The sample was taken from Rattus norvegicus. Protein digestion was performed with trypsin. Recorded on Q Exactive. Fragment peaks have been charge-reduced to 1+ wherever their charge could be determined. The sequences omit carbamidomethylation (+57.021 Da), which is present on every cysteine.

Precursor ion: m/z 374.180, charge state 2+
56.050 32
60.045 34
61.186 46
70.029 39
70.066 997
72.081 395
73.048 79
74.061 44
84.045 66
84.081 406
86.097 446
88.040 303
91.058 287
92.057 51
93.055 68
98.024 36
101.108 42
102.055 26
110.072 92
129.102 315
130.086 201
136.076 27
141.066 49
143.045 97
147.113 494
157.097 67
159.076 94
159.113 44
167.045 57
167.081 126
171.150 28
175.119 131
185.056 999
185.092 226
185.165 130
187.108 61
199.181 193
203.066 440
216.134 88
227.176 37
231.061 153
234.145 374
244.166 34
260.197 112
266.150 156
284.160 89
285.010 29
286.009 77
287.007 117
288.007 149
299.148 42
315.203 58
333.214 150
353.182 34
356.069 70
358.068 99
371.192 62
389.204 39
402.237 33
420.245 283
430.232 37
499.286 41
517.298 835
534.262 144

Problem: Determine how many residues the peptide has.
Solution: It has 7 residues.

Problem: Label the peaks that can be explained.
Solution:
- 147.113: y(1)
- 234.145: y(2)
- 333.214: y(3)
- 420.245: y(4)
- 517.298: y(5)
- 231.061: b(2)
- 129.102: y(1)-H2O
- 130.086: y(1)-NH3
- 216.134: y(2)-H2O
- 315.203: y(3)-H2O
- 402.237: y(4)-H2O
- 499.286: y(5)-H2O
- 88.040: a(1)
- 203.066: a(2)
- 157.097: int. PS-CO
- 159.113: int. SV-CO
- 167.081: int. PS-H2O
- 185.092: int. PS
- 187.108: int. SV
- 266.150: int. PSV-H2O
- 284.160: int. PSV
- 371.192: int. PSVS
- 60.045: S immonium
- 70.066: P immonium
- 72.081: V immonium
- 84.081: K-NH3 immonium
- 101.108: K immonium

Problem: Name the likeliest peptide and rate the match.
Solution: DDPSVSK
Estimated confidence: 99%

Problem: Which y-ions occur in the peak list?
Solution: y1, y2, y3, y4 and y5.

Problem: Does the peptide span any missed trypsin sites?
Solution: None were missed.

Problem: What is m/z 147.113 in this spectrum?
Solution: The peak at m/z 147.113 belongs to y(1), i.e. the last residue (K), charge 1+.